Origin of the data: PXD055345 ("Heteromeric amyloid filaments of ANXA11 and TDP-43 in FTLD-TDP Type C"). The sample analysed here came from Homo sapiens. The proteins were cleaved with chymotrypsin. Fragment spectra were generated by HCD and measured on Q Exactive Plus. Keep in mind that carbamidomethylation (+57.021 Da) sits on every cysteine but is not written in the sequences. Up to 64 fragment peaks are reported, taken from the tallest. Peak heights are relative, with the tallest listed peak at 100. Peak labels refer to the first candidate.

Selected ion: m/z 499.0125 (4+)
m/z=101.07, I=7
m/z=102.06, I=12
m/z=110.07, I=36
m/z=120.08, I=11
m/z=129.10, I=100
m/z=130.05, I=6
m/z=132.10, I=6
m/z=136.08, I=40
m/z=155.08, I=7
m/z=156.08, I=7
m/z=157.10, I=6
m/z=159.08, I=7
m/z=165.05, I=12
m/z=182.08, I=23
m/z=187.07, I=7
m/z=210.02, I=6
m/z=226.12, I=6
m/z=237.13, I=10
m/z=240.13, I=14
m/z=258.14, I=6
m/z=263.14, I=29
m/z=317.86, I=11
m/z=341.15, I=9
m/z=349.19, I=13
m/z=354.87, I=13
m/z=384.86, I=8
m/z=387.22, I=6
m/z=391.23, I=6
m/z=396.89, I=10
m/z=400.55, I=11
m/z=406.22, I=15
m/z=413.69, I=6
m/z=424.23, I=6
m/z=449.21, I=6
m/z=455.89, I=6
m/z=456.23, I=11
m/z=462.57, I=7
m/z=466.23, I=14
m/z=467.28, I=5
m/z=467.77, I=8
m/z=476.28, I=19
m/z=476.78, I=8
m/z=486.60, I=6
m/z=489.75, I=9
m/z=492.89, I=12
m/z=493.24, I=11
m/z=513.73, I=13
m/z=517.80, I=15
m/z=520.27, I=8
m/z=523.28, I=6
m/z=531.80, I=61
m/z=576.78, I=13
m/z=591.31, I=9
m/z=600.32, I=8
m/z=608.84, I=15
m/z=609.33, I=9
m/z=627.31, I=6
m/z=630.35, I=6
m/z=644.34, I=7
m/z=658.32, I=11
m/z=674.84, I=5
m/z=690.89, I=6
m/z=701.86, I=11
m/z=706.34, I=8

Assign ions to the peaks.
263.14: y2 +PF
391.23: y3 +K
520.27: y4 +E
591.31: y5 +A
706.34: y6 +D
466.23: y9(2+) +PGA
467.77: b8(2+)
531.80: b9(2+) +Q
354.87: b9(3+)
387.22: b10(3+) +P
608.84: b11(2+) +G
406.22: b11(3+)
644.34: b12(2+) +A
701.86: b13(2+) +D
523.28: b9-17(2+)
600.32: b11-17(2+)
102.06: a1
226.12: int. PGA
341.15: int. PGAD
101.07: Imm-Q
110.07: Imm-H
120.08: Imm-F

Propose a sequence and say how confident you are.
ERIRKGHGQPGADAEKPF
Match probability: 99%
Also possible: none

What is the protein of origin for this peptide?
Breakpoint cluster region protein (BCR, P11274), residues 159 to 176.

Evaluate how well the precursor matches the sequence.
Expected m/z 499.0145; deviation -4.0 ppm.

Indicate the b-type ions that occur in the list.
b8, b9, b10, b11, b12 and b13.

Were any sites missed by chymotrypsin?
Missed cleavages: none.